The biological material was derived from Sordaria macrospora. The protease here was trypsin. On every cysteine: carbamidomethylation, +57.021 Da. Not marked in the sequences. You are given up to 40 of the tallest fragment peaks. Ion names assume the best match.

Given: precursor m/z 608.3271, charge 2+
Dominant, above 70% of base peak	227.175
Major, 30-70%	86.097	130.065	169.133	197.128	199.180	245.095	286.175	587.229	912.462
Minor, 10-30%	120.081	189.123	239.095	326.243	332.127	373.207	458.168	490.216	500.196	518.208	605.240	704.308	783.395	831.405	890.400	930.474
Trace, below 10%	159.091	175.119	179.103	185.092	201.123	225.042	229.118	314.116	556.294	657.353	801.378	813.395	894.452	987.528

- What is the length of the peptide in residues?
  11 residues in total.

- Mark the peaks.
  189.123: y2, 286.175: y3, 373.207: y4, 890.400: y8, 227.175: b2, 326.243: b3, 930.474: b8, 912.462: b8-18, 199.180: a2, 169.133: int(VP-28), 185.092: int(SP), 197.128: int(VP), 245.095: int(PM(ox)), 314.116: int(PM(ox)S-18), 332.127: int(PM(ox)S), 518.208: int(PM(ox)SW), 605.240: int(PM(ox)SWS), 86.097: Imm-L/I, 159.091: Imm-W

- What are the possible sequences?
  ILVPM(ox)SWSPVA [99%]

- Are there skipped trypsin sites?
  No missed sites.

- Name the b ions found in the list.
  b2, b3 and b8.

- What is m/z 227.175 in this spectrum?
  Assignment for m/z 227.175: b2, i.e. the first 2 residues (IL), charge 1+.

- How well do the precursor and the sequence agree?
  Using the theoretical m/z of 608.3257, one obtains an error of +2.2 ppm.